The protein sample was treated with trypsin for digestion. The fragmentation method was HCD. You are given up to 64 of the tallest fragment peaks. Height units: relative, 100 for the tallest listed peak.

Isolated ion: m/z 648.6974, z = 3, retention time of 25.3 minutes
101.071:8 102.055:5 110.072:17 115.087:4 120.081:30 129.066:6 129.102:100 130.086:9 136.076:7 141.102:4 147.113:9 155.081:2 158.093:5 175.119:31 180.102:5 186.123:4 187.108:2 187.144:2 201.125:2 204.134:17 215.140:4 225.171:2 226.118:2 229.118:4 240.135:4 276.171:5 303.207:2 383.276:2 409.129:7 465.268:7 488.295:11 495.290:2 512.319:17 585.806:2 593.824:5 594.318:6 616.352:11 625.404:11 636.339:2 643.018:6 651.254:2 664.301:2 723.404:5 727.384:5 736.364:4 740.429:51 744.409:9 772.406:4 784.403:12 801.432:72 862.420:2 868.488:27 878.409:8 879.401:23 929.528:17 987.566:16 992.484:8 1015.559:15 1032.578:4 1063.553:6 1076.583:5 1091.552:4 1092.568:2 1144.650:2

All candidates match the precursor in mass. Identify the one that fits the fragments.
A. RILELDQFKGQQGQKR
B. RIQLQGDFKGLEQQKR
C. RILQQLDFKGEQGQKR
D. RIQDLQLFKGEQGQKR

A
Series b and y, matched ions: 13 for A, 1 for B, 4 for C and 3 for D.

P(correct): 99%
Peak labels: imm. Q = 101.071, imm. E = 102.055, imm. F = 120.081, y1-NH3 = 158.093, y1 = 175.119, KG internal = 186.123, LD-CO internal = 201.125, LD internal = 229.118, FK internal = 276.171, b3 = 383.276, y8 2+ = 465.268, y4 = 488.295, b4-NH3 = 495.290, b4 = 512.319, y10-NH3 2+ = 594.318, y5 = 616.352, b5 = 625.404, precursor-NH3 3+ = 643.018, b6-NH3 = 723.404, y6-NH3 = 727.384, b6 = 740.429, y6 = 744.409, y13-H2O 2+ = 772.406, y7-NH3 = 784.403, y7 = 801.432, b7 = 868.488, y8 = 929.528, a8 = 987.566, b8 = 1015.559